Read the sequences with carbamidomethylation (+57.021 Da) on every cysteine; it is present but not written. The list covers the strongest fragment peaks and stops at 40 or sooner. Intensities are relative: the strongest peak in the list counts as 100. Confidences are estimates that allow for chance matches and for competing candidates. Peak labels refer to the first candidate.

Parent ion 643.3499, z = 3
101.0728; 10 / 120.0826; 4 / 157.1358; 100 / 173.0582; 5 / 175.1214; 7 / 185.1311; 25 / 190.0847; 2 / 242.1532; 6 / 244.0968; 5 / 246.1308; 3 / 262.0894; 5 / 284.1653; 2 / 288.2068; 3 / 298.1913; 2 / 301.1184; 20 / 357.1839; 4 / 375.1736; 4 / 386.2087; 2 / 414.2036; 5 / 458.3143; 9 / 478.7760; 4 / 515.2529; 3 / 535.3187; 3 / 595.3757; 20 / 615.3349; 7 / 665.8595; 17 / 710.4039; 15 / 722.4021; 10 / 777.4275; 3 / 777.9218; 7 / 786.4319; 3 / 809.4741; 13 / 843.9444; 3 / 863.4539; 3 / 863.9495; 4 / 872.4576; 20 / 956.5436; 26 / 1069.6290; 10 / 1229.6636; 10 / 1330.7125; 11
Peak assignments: 175.1214 -> y(1) | 288.2068 -> y(2) | 458.3143 -> y(4) | 595.3757 -> y(5) | 298.1913 -> y(5) 2+ | 710.4039 -> y(6) | 809.4741 -> y(7) | 956.5436 -> y(8) | 478.7760 -> y(8) 2+ | 1069.6290 -> y(9) | 535.3187 -> y(9) 2+ | 1229.6636 -> y(10) | 615.3349 -> y(10) 2+ | 1330.7125 -> y(11) | 665.8595 -> y(11) 2+ | 722.4021 -> y(12) 2+ | 786.4319 -> y(13) 2+ | 843.9444 -> y(14) 2+ | 872.4576 -> y(15) 2+ | 185.1311 -> b(2) | 242.1532 -> b(3) | 357.1839 -> b(4) | 777.4275 -> y(13)-H2O 2+ | 777.9218 -> y(13)-NH3 2+ | 863.4539 -> y(15)-H2O 2+ | 863.9495 -> y(15)-NH3 2+ | 157.1358 -> a(2) | 173.0582 -> internal GD | 244.0968 -> internal DQ | 262.0894 -> internal TC | 301.1184 -> internal GDQ | 375.1736 -> internal LTC | 414.2036 -> internal IGDQ | 101.0728 -> immonium Q | 120.0826 -> immonium F
Candidate peptides:
* AIGDQLTCIFVDHGLLR [99%]
PTMs: only the fixed ones; Molecular formula: C85H138N24O25S; Calculated mass: 1926.9986 Da; Explained intensity: 97%; Cleavages seen: 14 of 16; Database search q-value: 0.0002; Neutral mass: 1927.028 Da; Order not shown by the fragments: A1-I2, G14-L15

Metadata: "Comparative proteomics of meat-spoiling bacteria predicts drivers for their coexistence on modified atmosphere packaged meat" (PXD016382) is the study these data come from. The sample: material: bacterial cells; medium: meat simulation medium; time: exponential growth phase. The proteins had been digested by trypsin. Acquired on Q Exactive HF-X with HCD.